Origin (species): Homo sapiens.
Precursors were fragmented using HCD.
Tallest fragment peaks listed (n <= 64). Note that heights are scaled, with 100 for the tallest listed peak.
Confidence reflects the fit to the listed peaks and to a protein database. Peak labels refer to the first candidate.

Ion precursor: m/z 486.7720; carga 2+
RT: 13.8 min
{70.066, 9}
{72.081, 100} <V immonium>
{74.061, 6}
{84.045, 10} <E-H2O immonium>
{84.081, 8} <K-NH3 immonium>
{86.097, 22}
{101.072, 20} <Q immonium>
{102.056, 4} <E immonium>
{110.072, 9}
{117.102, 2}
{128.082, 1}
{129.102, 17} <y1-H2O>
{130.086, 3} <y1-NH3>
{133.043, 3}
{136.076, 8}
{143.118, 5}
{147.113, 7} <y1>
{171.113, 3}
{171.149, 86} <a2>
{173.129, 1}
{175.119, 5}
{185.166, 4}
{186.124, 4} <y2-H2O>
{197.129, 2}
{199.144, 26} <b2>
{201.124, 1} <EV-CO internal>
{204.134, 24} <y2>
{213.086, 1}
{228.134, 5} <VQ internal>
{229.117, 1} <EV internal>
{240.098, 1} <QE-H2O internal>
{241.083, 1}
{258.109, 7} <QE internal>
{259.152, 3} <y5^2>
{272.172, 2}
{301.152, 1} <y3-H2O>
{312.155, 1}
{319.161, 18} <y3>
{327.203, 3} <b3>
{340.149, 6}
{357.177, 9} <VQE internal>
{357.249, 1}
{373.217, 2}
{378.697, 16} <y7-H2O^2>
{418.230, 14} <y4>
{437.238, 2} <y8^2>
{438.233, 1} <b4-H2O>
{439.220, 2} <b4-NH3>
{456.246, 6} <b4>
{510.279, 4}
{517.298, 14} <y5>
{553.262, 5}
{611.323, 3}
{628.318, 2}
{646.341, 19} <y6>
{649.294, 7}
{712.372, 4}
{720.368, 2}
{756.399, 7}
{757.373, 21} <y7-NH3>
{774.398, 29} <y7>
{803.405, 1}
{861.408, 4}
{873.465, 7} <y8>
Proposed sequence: VVQEVVDGK 0.99
Chemical formula: C42H73N11O15 | Precursor error: +0.7 ppm | Explained intensity: 79% | Bonds covered: 8 of 8 | Protein: Keratin, type I cytoskeletal 20 (KRT20, P35900) | Protein positions: 403-411 | Measured neutral mass: 971.529 Da | Stretches of unproven order: none